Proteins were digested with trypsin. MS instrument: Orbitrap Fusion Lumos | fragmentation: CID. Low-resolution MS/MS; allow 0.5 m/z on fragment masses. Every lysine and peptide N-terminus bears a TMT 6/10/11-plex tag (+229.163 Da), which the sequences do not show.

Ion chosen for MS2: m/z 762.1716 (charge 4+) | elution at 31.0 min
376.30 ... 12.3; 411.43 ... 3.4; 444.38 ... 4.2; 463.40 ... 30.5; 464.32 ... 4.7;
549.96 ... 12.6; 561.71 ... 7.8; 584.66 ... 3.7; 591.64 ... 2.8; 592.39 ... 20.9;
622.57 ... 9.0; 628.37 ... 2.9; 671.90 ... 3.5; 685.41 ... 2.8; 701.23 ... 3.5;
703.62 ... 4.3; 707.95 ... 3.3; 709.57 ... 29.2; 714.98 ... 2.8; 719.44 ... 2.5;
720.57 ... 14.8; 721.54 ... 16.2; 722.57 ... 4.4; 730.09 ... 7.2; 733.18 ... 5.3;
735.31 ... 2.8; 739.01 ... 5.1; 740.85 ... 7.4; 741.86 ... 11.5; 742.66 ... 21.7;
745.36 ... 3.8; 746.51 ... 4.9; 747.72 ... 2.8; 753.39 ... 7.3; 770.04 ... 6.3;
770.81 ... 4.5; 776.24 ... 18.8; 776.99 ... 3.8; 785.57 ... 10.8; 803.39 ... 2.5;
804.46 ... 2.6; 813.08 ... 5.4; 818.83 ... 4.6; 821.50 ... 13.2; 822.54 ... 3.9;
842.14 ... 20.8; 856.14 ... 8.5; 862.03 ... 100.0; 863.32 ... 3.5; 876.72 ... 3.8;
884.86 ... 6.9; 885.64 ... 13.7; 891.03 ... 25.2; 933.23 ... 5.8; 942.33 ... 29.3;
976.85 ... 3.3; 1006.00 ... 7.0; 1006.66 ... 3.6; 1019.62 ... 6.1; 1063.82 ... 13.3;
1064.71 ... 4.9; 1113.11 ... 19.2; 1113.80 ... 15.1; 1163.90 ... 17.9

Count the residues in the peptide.
Length: 21 residues.

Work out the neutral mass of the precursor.
Subtract 1.00728 from the m/z and multiply the result by 4: 3044.657 Da.

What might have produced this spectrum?
GNKEPNPM[Oxidation]VQLSIQDVTQESK (99%)

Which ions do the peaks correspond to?
m/z 376.30: y1
m/z 463.40: y2
m/z 464.32: y2 M+1
m/z 549.96: b6^2+
m/z 592.39: y3
m/z 671.90: b8^2+
m/z 720.57: y4
m/z 721.54: b9^2+
m/z 739.01: y11^2+
m/z 785.57: b10^2+
m/z 804.46: y5-NH3
m/z 821.50: y5
m/z 822.54: y5 M+1
m/z 842.14: b11^2+
m/z 885.64: b12^2+
m/z 942.33: b13^2+
m/z 1063.82: b15^2+
m/z 1113.11: b16^2+
m/z 1163.90: b17^2+

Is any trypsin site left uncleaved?
1, namely after K3.

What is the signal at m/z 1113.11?
Identity of m/z 1113.11: b16^2+ - the first 16 residues (GNKEPNPMVQLSIQDV), charge 2+.